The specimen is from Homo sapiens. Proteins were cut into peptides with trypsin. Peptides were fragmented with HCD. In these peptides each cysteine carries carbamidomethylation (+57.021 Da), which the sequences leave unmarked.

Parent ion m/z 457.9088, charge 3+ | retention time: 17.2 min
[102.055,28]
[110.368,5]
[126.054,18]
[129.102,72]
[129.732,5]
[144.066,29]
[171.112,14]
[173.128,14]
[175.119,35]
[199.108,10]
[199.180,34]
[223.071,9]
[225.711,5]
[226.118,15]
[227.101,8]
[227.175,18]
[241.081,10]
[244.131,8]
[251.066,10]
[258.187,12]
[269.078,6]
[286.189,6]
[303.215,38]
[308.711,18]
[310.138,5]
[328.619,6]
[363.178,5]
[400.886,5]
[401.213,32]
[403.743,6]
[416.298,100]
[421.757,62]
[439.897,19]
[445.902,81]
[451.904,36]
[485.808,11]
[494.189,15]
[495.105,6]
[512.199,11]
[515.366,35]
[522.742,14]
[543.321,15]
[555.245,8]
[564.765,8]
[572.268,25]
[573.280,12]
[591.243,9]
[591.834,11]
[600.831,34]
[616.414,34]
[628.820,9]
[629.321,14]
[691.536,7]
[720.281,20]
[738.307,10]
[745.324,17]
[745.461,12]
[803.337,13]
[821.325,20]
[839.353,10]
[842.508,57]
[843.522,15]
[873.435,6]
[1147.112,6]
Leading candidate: (ac)-EDDKPETVIKR
Probability correct: 99%
Molecular formula: C58H98N16O22
Monoisotopic mass: 1370.7042 Da
Intensity explained: 50%
Protein's organism: Homo sapiens
Identified fragments: 102.055 -> immonium E | 144.066 -> a1+ | 175.119 -> y1+ | 199.108 -> internal PE-CO | 227.101 -> internal PE | 244.131 -> internal DK | 258.187 -> y4++ | 269.078 -> b2-H2O+ | 286.189 -> y2-NH3+ | 303.215 -> y2+ | 308.711 -> y5++ | 416.298 -> y3+ | 421.757 -> y7++ | 451.904 -> parent-H2O+++ | 485.808 -> y8++ | 512.199 -> b4-H2O+ | 515.366 -> y4+ | 543.321 -> y9++ | 591.834 -> y10-H2O++ | 600.831 -> y10++ | 616.414 -> y5+ | 745.461 -> y6+ | 839.353 -> b7-H2O+ | 842.508 -> y7+